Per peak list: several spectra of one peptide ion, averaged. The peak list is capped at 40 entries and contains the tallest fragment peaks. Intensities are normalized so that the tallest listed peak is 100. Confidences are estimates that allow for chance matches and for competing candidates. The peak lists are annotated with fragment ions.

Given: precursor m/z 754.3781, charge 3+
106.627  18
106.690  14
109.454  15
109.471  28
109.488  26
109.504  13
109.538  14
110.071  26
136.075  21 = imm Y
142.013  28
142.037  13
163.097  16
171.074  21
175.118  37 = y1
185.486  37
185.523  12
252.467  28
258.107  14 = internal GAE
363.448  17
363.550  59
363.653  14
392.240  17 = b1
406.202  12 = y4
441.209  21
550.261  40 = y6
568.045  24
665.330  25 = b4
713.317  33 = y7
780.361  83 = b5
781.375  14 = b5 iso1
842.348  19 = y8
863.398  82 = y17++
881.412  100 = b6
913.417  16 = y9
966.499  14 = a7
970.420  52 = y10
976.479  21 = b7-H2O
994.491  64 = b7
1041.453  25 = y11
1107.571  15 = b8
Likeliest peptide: [iTRAQ8plex]-SSGEDTIILAGAEYGSGSSR (very high, 99%)
Matched intensity: 61%; Backbone bonds with an ion: 15 of 19; Protein's organism: Arabidopsis thaliana; Order not fixed by the main ion series: S2-G3, G15-S16, G17-S19

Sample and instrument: The material is from Arabidopsis thaliana. MS2 fragmentation method: HCD.